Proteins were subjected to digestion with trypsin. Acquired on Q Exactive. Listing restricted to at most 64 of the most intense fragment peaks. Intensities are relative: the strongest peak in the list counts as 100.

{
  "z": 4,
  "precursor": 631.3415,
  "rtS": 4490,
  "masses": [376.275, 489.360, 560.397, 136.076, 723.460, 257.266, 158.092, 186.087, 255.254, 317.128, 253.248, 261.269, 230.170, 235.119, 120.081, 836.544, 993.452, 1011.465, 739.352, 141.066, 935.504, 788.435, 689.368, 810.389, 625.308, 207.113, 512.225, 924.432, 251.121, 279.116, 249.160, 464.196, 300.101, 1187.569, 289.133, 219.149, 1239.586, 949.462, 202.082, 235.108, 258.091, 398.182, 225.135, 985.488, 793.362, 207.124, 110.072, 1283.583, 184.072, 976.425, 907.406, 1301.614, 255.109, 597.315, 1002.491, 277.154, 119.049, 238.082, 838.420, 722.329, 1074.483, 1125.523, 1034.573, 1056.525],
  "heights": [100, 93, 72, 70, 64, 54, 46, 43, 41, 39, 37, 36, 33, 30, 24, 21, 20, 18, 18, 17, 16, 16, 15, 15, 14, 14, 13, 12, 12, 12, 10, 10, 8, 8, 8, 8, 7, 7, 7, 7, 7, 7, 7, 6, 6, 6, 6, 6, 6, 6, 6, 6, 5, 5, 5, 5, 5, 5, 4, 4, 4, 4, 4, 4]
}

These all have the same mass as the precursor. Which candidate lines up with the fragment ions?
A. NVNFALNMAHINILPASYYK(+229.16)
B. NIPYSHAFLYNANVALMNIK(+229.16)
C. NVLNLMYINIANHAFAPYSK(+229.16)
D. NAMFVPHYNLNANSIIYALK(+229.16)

D - NAMFVPHYNLNANSIIYALK(+229.16). The counts of b and y ions that match are 1 for A, 3 for B, 1 for C and 11 for D.

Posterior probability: 99%
Marked peaks: 110.072 H immonium; 120.081 F immonium; 136.076 Y immonium; 158.092 a_2; 184.072 int NS-H2O; 186.087 b_2; 202.082 int NS; 207.113 int YA-CO; 207.124 int PH-CO; 230.170 intact tag; 235.108 int YA; 235.119 int PH; 249.160 int IY-CO; 251.121 int MF-CO; 277.154 int IY; 279.116 int MF; 289.133 a_3; 300.101 b_3-NH3; 317.128 b_3; 376.275 y_1; 398.182 int PHY; 464.196 b_4; 489.360 y_2; 512.225 int PHYN; 560.397 y_3; 625.308 int PHYNL; 723.460 y_4; 739.352 int PHYNLN; 836.544 y_5; 1074.483 b_9; 1187.569 b_10; 1301.614 b_11